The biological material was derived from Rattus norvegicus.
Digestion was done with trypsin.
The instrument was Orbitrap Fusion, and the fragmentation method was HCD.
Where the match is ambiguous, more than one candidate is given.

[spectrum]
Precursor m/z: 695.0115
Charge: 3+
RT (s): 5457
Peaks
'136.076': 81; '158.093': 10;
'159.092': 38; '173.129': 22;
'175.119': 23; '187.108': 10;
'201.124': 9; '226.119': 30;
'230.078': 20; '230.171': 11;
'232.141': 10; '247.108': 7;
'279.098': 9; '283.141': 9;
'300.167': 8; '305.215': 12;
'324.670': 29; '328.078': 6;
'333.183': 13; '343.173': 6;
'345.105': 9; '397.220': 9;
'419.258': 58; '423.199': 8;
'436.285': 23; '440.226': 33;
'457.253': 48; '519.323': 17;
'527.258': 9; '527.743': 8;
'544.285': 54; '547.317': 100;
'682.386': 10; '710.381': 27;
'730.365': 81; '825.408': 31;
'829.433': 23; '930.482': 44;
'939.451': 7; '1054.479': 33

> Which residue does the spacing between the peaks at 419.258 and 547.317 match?
The step is 128.059; glutamine (Q) has residue mass 128.059 and matches it.

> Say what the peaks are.
175.119 y1 +R, 232.141 y2 +G, 457.253 y4 +PQ, 544.285 y5 +S, 730.365 y6 +W, 829.433 y7 +V, 930.482 y8 +T, 419.258 b1 +[TMTpro]-N, 547.317 b2 +Q, 710.381 b3 +Y, 825.408 b4 +D, 939.451 b5 +N, 1054.479 b6 +D, 158.093 y1-NH3, 343.173 y3-NH3, 440.226 y4-NH3, 527.258 y5-NH3, 519.323 a2, 682.386 a3, 173.129 VT-CO internal, 201.124 VT internal, 226.119 PQ internal, 230.078 DN internal, 279.098 YD internal, 283.141 PQG internal, 345.105 DND internal, 136.076 immonium Y, 159.092 immonium W, 305.215 tag ion

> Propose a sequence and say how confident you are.
[TMTpro]-NQYDNDVTVWSPQGR
Certainty: confident, 99%

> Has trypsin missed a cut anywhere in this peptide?
No missed sites.

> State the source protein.
Proteasome subunit alpha type-1 (Psma1, P18420), residues 4 to 18.

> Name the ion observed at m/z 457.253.
The peak at m/z 457.253 is assigned to y4, which represents the last 4 residues (PQGR), charge 1+.

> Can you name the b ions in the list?
b1, b2, b3, b4, b5 and b6.